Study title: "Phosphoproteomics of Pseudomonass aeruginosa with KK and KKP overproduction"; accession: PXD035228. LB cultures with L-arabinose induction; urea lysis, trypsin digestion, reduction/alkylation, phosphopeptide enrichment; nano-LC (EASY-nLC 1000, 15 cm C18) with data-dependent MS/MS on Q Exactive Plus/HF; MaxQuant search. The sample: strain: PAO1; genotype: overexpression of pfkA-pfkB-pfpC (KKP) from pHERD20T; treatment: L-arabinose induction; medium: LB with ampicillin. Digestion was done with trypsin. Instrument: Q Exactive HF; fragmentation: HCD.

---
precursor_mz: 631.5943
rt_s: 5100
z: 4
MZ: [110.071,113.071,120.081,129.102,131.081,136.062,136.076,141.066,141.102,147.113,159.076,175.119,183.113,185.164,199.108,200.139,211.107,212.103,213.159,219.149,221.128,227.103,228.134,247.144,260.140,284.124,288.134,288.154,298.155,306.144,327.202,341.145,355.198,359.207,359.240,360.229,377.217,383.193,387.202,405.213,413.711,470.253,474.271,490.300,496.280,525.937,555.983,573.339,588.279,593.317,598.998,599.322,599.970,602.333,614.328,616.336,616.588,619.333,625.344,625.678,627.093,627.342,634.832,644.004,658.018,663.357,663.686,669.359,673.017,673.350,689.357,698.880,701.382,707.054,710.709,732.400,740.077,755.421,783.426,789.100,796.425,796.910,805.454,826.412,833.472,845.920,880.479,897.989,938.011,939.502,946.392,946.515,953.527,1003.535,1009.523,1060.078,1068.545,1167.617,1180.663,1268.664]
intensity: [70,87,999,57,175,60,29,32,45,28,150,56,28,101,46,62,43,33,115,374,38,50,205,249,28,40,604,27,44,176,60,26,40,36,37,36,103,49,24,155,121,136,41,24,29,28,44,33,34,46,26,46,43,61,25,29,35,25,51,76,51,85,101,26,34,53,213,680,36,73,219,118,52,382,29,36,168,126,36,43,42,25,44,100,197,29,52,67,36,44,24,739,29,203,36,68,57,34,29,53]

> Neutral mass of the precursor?
2522.348 Da, from (m/z − 1.00728) × 4.

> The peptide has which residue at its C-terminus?
It is arginine (R).

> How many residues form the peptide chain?
23 amino acid residues.

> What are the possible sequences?
GTFVINPEGVIKTVEIHSNEIAR - very strong, 99%

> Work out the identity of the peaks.
Imm-F	120.081
y17++	946.515
y18+++	669.359
b3-H2O	288.134
y19+++	707.054
int. FV-CO	219.149
int. FV	247.144
y6	689.357
int. IN	228.134
y18++	1003.535
y15++	833.472
b3	306.144
a2	131.081
y20+++	740.077
b4	405.213
b2	159.076
y8++	470.253
y13++	755.421
y7++	413.711
y12++	698.880
int. VI	213.159
a4	377.217
int. VI-CO	185.164
y11++	634.832
y7	826.412
precursor-NH3++++	627.342
Imm-H	110.071
y19++	1060.078
y16++	897.989
int. IN-CO	200.139
int. VIN	327.202
y9	1068.545
y1	175.119
y11	1268.664
precursor-H2O++++	627.093
int. PE	227.103
int. PEGV	383.193
int. PE-CO	199.108
y8	939.502
y15+++	555.983
y21+++	789.100
int. FVIN	474.271
int. PEG	284.124
y3	359.240
int. FVI	360.229
y10	1167.617
int. NP	212.103
b2-H2O	141.066
int. PEGVI	496.280
y16+++	598.998
int. NPE	341.145
b6-H2O	614.328
b4-H2O	387.202

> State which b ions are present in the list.
b2, b3 and b4.

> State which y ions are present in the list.
y1, y3, y6, y7, y8, y9, y10, y11, y12, y13, y15, y16, y17, y18, y19, y20 and y21.

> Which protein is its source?
Alkyl hydroperoxide reductase C (ahpC, Q02UU0), residues 121 to 143.